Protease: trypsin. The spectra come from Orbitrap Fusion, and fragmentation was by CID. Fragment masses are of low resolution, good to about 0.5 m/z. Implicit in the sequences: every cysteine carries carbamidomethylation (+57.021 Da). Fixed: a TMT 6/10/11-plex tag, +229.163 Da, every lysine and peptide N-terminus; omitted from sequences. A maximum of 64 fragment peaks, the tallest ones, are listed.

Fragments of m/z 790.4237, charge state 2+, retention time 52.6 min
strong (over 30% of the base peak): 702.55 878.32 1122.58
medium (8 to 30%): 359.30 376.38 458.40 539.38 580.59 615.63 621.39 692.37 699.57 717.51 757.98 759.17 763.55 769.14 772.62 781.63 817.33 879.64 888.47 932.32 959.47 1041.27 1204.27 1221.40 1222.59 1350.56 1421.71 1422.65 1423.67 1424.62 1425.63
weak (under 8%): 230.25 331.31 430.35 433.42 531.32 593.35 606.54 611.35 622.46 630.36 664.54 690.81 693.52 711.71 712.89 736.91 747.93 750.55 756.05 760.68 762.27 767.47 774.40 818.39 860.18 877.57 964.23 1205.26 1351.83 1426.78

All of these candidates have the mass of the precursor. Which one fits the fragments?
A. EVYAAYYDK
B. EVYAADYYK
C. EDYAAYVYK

B - EVYAADYYK.

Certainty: near certain, 99%
Annotated peaks: a1 331.31 | b1 359.30 | y1 376.38 | a2 430.35 | b2 458.40 | y2 539.38 | a3 593.35 | y8 2+ 611.35 | b3 621.39 | b3 isotope 622.46 | a4 664.54 | b4 692.37 | b4 isotope 693.52 | y3 702.55 | b5 763.55 | precursor-H2O 2+ 781.63 | y4 817.33 | y4 isotope 818.39 | b6 878.32 | y5 888.47 | y6 959.47 | y7 1122.58